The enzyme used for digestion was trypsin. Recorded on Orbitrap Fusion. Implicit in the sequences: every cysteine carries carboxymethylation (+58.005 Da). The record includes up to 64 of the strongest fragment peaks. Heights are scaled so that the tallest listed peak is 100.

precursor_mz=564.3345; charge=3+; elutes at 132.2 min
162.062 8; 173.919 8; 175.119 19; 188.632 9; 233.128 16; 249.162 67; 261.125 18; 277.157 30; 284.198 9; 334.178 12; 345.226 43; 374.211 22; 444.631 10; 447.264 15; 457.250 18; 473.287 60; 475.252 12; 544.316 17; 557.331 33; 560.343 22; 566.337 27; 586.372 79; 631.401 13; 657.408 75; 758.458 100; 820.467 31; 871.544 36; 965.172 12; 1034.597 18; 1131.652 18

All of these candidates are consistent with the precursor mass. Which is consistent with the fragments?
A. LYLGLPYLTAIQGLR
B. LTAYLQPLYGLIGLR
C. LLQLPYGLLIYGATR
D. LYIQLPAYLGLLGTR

(A)
Series b and y, matched ions: 14 for A, 2 for B, 1 for C and 2 for D.

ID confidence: 0.99
Fragment matches: 758.458 (y7) | 586.372 (y5) | 657.408 (b6) | 249.162 (a2) | 473.287 (y4) | 345.226 (y3) | 871.544 (y8) | 557.331 (y10-H2O(2+)) | 820.467 (b7) | 277.157 (b2) | 566.337 (y10(2+)) | 560.343 (b5) | 374.211 (internal LPY) | 175.119 (y1) | 261.125 (internal PY) | 1131.652 (y10) | 1034.597 (b9) | 233.128 (internal PY-CO) | 447.264 (b4) | 334.178 (internal YLG) | 284.198 (internal LGL)